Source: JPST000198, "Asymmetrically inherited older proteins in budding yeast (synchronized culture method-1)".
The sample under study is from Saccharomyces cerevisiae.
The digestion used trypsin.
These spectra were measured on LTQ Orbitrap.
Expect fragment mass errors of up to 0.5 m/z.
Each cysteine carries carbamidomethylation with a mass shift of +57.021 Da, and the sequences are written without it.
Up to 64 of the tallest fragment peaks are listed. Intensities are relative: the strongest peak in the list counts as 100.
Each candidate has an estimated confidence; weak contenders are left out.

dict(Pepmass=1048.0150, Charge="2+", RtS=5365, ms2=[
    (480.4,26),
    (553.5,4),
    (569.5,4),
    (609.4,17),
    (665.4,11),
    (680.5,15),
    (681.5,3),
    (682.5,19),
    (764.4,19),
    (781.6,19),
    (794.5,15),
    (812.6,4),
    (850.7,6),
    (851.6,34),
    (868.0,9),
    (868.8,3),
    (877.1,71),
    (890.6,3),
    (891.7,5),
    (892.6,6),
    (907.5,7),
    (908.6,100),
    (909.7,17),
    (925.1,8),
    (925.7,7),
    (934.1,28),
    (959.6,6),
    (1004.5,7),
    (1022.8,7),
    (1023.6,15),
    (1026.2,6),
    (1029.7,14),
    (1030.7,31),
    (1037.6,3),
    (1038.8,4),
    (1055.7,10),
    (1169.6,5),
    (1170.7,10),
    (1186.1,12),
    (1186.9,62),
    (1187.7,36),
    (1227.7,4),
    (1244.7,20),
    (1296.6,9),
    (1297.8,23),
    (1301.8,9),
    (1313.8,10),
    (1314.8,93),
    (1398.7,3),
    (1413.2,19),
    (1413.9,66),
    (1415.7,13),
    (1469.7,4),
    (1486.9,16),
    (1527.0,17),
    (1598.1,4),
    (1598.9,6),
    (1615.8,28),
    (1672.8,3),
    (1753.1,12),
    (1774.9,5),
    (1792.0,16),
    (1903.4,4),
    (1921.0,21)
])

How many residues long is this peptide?
19 residues in total.

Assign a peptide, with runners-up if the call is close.
VENPEIVQMFGGNAEGLER(+6.02), confident, 99%

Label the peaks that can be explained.
480.4 = y4, 609.4 = y5, 680.5 = y6, 794.5 = y7, 851.6 = y8, 908.6 = y9, 1055.7 = y10, 1186.9 = y11, 1314.8 = y12, 1413.9 = y13, 1527.0 = y14, 1753.1 = y16, 877.1 = y16++, 934.1 = y17++, 569.5 = b5, 682.5 = b6, 781.6 = b7, 1244.7 = b11, 1301.8 = b12, 1415.7 = b13, 1486.9 = b14, 1615.8 = b15, 1672.8 = b16, 890.6 = y9-H2O, 1037.6 = y10-H2O, 1296.6 = y12-H2O, 1297.8 = y12-NH3, 868.0 = y16-H2O++, 925.1 = y17-H2O++, 665.4 = b6-NH3, 892.6 = b8-NH3, 1022.8 = b9-H2O, 1023.6 = b9-NH3, 1170.7 = b10-NH3, 1227.7 = b11-NH3, 1398.7 = b13-NH3, 1469.7 = b14-NH3, 1598.9 = b15-NH3, 764.4 = b7-NH3 or y14++, 681.5 = y6 isotope

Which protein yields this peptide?
1,3-beta-glucan synthase component FKS1 (FKS1, P38631), residues 970 to 988.

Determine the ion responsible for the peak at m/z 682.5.
mz=682.5; ion=b6; description=the first 6 residues (VENPEI), charge 1+

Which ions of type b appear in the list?
b5, b6, b7, b11, b12, b13, b14, b15 and b16.

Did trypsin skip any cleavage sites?
None.